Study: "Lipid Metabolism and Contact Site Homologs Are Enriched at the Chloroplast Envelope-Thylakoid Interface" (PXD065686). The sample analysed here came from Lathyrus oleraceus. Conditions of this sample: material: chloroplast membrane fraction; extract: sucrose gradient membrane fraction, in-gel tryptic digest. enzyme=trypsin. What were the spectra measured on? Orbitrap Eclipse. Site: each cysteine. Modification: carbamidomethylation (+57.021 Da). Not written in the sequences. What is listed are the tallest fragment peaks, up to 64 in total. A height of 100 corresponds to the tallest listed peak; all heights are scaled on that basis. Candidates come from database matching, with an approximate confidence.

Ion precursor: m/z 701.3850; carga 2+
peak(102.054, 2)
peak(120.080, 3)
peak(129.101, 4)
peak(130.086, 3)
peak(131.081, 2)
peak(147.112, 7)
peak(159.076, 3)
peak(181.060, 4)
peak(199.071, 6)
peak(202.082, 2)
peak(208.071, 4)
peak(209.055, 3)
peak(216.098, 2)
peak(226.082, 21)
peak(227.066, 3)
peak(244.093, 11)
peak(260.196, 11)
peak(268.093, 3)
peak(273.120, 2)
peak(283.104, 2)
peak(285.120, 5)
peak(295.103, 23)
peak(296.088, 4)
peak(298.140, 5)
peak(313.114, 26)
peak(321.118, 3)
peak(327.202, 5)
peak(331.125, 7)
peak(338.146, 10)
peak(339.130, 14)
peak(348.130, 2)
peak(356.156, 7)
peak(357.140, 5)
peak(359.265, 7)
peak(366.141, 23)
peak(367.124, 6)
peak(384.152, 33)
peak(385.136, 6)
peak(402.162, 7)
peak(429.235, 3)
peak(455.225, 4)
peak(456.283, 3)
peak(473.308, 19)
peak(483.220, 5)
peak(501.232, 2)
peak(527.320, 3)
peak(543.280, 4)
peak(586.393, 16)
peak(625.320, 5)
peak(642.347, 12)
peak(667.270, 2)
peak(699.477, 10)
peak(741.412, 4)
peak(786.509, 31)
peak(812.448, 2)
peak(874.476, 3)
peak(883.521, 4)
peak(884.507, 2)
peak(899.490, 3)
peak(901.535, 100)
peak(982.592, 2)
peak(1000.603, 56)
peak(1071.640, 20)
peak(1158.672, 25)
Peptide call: ENSAVDSLLNVLK (0.99)
Error: +3.1 ppm
Explained intensity: 73%
Bonds covered: 11 of 12
Order taken from the database: E1-N2
Identified fragments:
a1 102.054
y1-H2O 129.101
y1-NH3 130.086
internal SA-CO 131.081
y1 147.112
internal SA 159.076
internal NS 202.082
a2 216.098
b2-H2O 226.082
b2-NH3 227.066
b2 244.093
y2 260.196
internal NSA 273.120
b3-H2O 313.114
internal LNV 327.202
b3 331.125
y3 359.265
b4-H2O 384.152
b4-NH3 385.136
b4 402.162
internal DSLL 429.235
y4-NH3 456.283
y4 473.308
b5-H2O 483.220
b5 501.232
y10-H2O 2+ 527.320
y5 586.393
y6 699.477
y7 786.509
y8-H2O 883.521
y8-NH3 884.507
y8 901.535
y9-H2O 982.592
y9 1000.603
y10 1071.640
y11 1158.672